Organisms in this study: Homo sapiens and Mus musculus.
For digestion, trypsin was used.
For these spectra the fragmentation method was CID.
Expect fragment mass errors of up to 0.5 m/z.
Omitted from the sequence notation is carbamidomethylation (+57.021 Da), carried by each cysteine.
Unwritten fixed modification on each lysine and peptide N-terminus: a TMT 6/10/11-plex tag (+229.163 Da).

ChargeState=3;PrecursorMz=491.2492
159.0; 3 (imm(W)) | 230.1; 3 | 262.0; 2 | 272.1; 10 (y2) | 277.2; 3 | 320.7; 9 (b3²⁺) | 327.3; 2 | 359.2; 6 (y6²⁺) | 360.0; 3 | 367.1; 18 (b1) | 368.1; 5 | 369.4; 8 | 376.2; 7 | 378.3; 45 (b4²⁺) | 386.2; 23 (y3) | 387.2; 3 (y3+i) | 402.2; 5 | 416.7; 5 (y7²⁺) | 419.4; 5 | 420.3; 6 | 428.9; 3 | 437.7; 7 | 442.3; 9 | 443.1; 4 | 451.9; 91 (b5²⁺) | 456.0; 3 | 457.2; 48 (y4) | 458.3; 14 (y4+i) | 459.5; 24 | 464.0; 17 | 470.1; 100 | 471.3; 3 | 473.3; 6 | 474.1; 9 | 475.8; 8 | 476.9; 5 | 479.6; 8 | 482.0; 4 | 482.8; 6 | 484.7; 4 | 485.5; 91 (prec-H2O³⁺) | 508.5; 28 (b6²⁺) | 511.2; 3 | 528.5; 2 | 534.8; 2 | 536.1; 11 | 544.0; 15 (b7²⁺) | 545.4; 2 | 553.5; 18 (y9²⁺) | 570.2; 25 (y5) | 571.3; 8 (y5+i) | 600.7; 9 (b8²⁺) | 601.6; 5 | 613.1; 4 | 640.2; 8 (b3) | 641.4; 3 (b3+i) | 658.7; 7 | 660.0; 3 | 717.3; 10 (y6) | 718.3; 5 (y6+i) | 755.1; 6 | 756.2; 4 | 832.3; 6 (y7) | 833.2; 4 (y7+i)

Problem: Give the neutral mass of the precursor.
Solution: 1470.726 Da, obtained as 3 × (m/z − 1.00728).

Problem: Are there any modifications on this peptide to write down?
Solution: Yes, the following: oxidation on M5.

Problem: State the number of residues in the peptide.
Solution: The peptide has 10 residues.

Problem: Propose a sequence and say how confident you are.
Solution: HWSDM(+15.99)LANPR - high, 99%